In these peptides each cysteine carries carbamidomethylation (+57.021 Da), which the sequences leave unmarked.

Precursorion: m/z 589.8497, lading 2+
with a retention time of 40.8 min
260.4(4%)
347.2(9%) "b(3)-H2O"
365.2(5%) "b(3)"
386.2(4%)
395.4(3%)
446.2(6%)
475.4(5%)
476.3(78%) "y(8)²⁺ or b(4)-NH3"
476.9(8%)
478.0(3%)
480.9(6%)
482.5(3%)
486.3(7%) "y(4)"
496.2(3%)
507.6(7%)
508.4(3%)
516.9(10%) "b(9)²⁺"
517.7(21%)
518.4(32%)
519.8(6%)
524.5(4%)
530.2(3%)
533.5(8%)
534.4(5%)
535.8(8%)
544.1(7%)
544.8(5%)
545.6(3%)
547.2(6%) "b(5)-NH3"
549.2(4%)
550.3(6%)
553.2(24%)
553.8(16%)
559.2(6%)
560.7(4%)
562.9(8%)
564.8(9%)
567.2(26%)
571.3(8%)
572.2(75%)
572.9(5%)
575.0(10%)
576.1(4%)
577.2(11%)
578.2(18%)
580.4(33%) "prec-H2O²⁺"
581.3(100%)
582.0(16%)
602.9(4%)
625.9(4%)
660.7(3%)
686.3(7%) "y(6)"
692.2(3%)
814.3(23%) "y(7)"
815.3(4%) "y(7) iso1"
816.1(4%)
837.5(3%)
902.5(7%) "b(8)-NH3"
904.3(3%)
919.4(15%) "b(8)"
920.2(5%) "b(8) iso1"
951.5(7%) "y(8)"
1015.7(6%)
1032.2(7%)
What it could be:
- LNHQAELLLK, 0.99
PTMs: none; Elemental formula: C53H91N15O15; Monoisotopic mass: 1177.6819 Da; Matched intensity: 28%; Bonds covered: 6 of 9; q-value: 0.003

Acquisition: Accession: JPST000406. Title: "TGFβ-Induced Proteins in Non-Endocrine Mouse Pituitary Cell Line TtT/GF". This one is from Mus musculus. The sample: strain: TtT/GF; material: cultured cells; silac mix: vehicle (light) and SB431542 TGFβ receptor I inhibitor (heavy); fraction: fraction 15. Digested with trypsin. The mass spectrometer used for acquisition was LTQ Orbitrap. Expect fragment mass errors of up to 0.5 m/z.